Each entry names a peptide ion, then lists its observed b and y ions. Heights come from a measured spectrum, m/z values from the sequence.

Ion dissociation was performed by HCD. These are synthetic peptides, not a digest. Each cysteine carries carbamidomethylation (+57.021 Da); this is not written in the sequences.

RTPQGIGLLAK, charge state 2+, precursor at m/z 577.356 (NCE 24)
Peak: 936.562 / 100 b9 | Peak: 1007.600 / 92 b10 | Peak: 823.478 / 88 b8 | Peak: 218.150 / 66 y2
Peak: 147.113 / 64 y1 | Peak: 412.243 / 45 b8^2+ | Peak: 710.394 / 28 b7 | Peak: 468.785 / 27 b9^2+
Peak: 501.340 / 25 y5 | Peak: 331.234 / 24 y3 | Peak: 653.373 / 23 b6 | Peak: 483.267 / 18 b4
Peak: 504.303 / 16 b10^2+ | Peak: 896.556 / 11 y9 | Peak: 448.782 / 9 y9^2+ | Peak: 997.604 / 8 y10
Peak: 355.701 / 7 b7^2+ | Peak: 258.156 / 7 b2 | Peak: 671.445 / 6 y7

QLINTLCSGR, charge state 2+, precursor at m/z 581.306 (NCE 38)
Peak: 807.378 / 100 y7 | Peak: 920.462 / 84 y8 | Peak: 479.203 / 48 y4 | Peak: 693.335 / 41 y6
Peak: 592.287 / 39 y5 | Peak: 242.150 / 28 b2 | Peak: 175.119 / 17 y1 | Peak: 319.172 / 17 y3
Peak: 355.234 / 10 b3 | Peak: 1033.546 / 9 y9 | Peak: 232.140 / 6 y2 | Peak: 296.647 / 1 y5^2+
Peak: 930.471 / 1 b8

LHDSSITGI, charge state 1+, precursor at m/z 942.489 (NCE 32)
Peak: 251.150 / 100 b2 | Peak: 366.177 / 70 b3 | Peak: 540.241 / 62 b5 | Peak: 653.325 / 49 b6
Peak: 453.209 / 33 b4 | Peak: 829.405 / 31 y8 | Peak: 754.373 / 23 b7 | Peak: 811.394 / 22 b8
Peak: 290.171 / 6 y3 | Peak: 692.346 / 3 y7 | Peak: 403.255 / 2 y4

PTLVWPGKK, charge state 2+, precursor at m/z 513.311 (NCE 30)
Peak: 429.282 / 100 y4 | Peak: 827.514 / 96 y7 | Peak: 928.561 / 80 y8 | Peak: 615.361 / 73 y5
Peak: 199.108 / 57 b2 | Peak: 714.430 / 53 y6 | Peak: 312.192 / 30 b3 | Peak: 411.260 / 28 b4
Peak: 597.340 / 18 b5 | Peak: 147.113 / 14 y1 | Peak: 464.784 / 6 y8^2+ | Peak: 332.229 / 5 y3
Peak: 275.208 / 5 y2 | Peak: 414.261 / 3 y7^2+ | Peak: 879.509 / 2 b8 | Peak: 751.414 / 2 b7
Peak: 694.392 / 1 b6 | Peak: 357.719 / 1 y6^2+

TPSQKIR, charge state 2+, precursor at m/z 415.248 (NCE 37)
Peak: 631.389 / 100 y5 | Peak: 175.119 / 41 y1 | Peak: 544.357 / 30 y4 | Peak: 364.724 / 25 y6^2+
Peak: 416.298 / 22 y3 | Peak: 728.441 / 16 y6 | Peak: 288.203 / 13 y2 | Peak: 199.108 / 10 b2
Peak: 316.198 / 7 y5^2+

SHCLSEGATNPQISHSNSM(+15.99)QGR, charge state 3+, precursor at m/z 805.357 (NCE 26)
Peak: 1095.487 / 100 y20^2+ | Peak: 225.098 / 86 b2 | Peak: 958.929 / 64 y18^2+ | Peak: 385.129 / 45 b3
Peak: 1015.471 / 38 y19^2+ | Peak: 850.892 / 32 y16^2+ | Peak: 679.318 / 26 y12^2+ | Peak: 498.213 / 24 b4
Peak: 915.413 / 17 y17^2+ | Peak: 786.863 / 15 y14^2+ | Peak: 1057.437 / 15 b10 | Peak: 1019.432 / 15 y9
Peak: 822.381 / 14 y15^2+ | Peak: 1357.628 / 10 y12 | Peak: 714.288 / 10 b6 | Peak: 585.245 / 9 b5
Peak: 932.400 / 8 y8 | Peak: 510.220 / 7 y9^2+ | Peak: 698.320 / 5 b13^2+

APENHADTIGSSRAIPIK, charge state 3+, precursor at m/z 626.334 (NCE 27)
Peak: 760.876 / 100 b15^2+ | Peak: 865.945 / 70 b17^2+ | Peak: 147.113 / 54 y1 | Peak: 357.250 / 25 y3
Peak: 854.952 / 24 y16^2+ | Peak: 790.431 / 21 y15^2+ | Peak: 664.880 / 16 y13^2+ | Peak: 169.097 / 16 b2
Peak: 733.410 / 15 y14^2+ | Peak: 620.279 / 14 b6 | Peak: 571.848 / 14 y11^2+ | Peak: 809.403 / 13 b16^2+
Peak: 298.140 / 9 b3 | Peak: 903.479 / 9 y17^2+ | Peak: 412.183 / 8 b4 | Peak: 928.557 / 8 y9
Peak: 836.353 / 7 b8 | Peak: 547.249 / 6 b11^2+ | Peak: 704.334 / 6 b14^2+

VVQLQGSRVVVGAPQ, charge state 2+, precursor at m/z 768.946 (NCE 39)
Peak: 244.129 / 100 y2 | Peak: 147.076 / 24 y1 | Peak: 327.203 / 11 b3 | Peak: 199.144 / 6 b2
Peak: 1293.764 / 6 b13 | Peak: 969.548 / 5 y10 | Peak: 868.500 / 5 b8 | Peak: 1222.727 / 4 b12
Peak: 1210.690 / 4 y12 | Peak: 1097.606 / 4 y11 | Peak: 967.568 / 4 b9 | Peak: 1066.637 / 3 b10
Peak: 1165.705 / 2 b11 | Peak: 315.166 / 2 y3 | Peak: 440.287 / 2 b4 | Peak: 434.754 / 2 b8^2+
Peak: 1338.749 / 1 y13 | Peak: 568.345 / 1 b5 | Peak: 912.526 / 1 y9 | Peak: 825.494 / 1 y8
Peak: 625.367 / 1 b6 | Peak: 484.288 / 1 b9^2+ | Peak: 372.188 / 1 y4

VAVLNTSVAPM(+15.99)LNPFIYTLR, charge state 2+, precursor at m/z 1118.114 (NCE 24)
Peak: 1380.734 / 100 y11 | Peak: 1451.771 / 54 y12 | Peak: 855.493 / 30 b9 | Peak: 552.314 / 25 y4
Peak: 909.519 / 22 y7 | Peak: 1550.840 / 15 y13 | Peak: 270.181 / 14 b3 | Peak: 784.456 / 14 b8
Peak: 685.388 / 11 b7 | Peak: 1023.562 / 11 y8 | Peak: 1637.872 / 10 y14 | Peak: 598.356 / 10 b6
Peak: 389.251 / 9 y3 | Peak: 175.119 / 7 y1 | Peak: 665.398 / 7 y5 | Peak: 497.308 / 6 b5
Peak: 383.265 / 6 b4 | Peak: 1326.709 / 4 b13 | Peak: 1738.920 / 4 y15 | Peak: 1136.646 / 4 y9
Peak: 288.203 / 4 y2 | Peak: 983.527 / 3 y17^2+ | Peak: 171.113 / 3 b2 | Peak: 812.466 / 3 y6
Peak: 1212.666 / 3 b12 | Peak: 690.871 / 3 y11^2+

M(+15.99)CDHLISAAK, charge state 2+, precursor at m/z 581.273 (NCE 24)
Peak: 1015.434 / 100 b9 | Peak: 376.219 / 81 y4 | Peak: 147.113 / 81 y1 | Peak: 786.327 / 80 b6
Peak: 854.473 / 61 y8 | Peak: 739.446 / 58 y7 | Peak: 218.150 / 50 y2 | Peak: 489.303 / 49 y5
Peak: 944.396 / 39 b8 | Peak: 308.073 / 36 b2 | Peak: 673.243 / 33 b5 | Peak: 602.387 / 31 y6
Peak: 423.100 / 30 b3 | Peak: 560.159 / 27 b4 | Peak: 289.187 / 25 y3 | Peak: 873.359 / 23 b7
Peak: 1014.504 / 11 y9 | Peak: 472.702 / 7 b8^2+

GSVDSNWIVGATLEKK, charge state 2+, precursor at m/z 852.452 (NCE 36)
Peak: 845.509 / 100 y8 | Peak: 746.441 / 78 y7 | Peak: 958.593 / 74 y9 | Peak: 275.208 / 48 y2
Peak: 1144.672 / 34 y10 | Peak: 618.382 / 33 y5 | Peak: 404.250 / 27 y3 | Peak: 147.113 / 20 y1
Peak: 517.334 / 19 y4 | Peak: 689.419 / 14 y6 | Peak: 359.156 / 9 b4 | Peak: 145.061 / 8 b2
Peak: 746.310 / 6 b7 | Peak: 1345.747 / 6 y12

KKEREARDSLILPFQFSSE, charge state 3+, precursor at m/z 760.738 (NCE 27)
Peak: 720.420 / 100 b12^2+ | Peak: 906.510 / 77 b15^2+ | Peak: 842.481 / 38 b14^2+ | Peak: 980.044 / 32 b16^2+
Peak: 235.092 / 30 y2 | Peak: 663.878 / 24 b11^2+ | Peak: 148.060 / 17 y1 | Peak: 841.373 / 15 y7
Peak: 1023.560 / 13 b17^2+ | Peak: 322.124 / 10 y3 | Peak: 469.193 / 7 y4 | Peak: 129.102 / 6 b2^2+
Peak: 607.336 / 4 b10^2+ | Peak: 768.946 / 4 b13^2+ | Peak: 507.278 / 3 b8^2+ | Peak: 954.457 / 3 y8
Peak: 898.522 / 3 b7 | Peak: 1076.555 / 3 y18^2+ | Peak: 1067.076 / 3 b18^2+ | Peak: 597.251 / 1 y5
Peak: 744.320 / 1 y6